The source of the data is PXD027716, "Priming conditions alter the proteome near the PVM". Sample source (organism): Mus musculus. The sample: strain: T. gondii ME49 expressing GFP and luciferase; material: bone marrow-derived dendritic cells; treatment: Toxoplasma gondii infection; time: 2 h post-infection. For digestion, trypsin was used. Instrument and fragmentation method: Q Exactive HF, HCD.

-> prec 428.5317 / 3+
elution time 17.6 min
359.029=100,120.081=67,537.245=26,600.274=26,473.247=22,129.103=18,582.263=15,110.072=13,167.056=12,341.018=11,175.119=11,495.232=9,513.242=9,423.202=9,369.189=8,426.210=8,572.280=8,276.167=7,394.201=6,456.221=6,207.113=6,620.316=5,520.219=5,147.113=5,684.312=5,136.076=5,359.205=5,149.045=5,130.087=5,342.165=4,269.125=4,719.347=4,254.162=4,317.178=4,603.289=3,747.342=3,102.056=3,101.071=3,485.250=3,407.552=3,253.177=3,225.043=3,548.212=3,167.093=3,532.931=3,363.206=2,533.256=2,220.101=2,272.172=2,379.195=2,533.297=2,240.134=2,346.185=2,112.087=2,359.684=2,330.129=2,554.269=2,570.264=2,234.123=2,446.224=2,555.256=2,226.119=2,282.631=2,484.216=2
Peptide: RPDGSSFNM(ox)TR
Est. probability: 0.99
Precursor mass error: +0.7 ppm
Intensity explained: 50%
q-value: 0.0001
Source protein: Fructose-bisphosphate aldolase (Aldoa, A6ZI44)
Protein's organism: Mus musculus
Precursor neutral mass: 1282.573 Da
Peak annotations:
175.12	y1
276.17	y2
423.20	y3
537.25	y4
269.13	y4++
684.31	y5
254.16	b2
369.19	b3
426.21	b4
513.24	b5
600.27	b6
747.34	b7
359.21	y3-CH4SO
473.25	y4-CH4SO
520.22	y4-NH3
620.32	y5-CH4SO
495.23	b5-H2O
582.26	b6-H2O
485.25	a5
572.28	a6
719.35	a7
112.09	immonium R-NH3
120.08	immonium F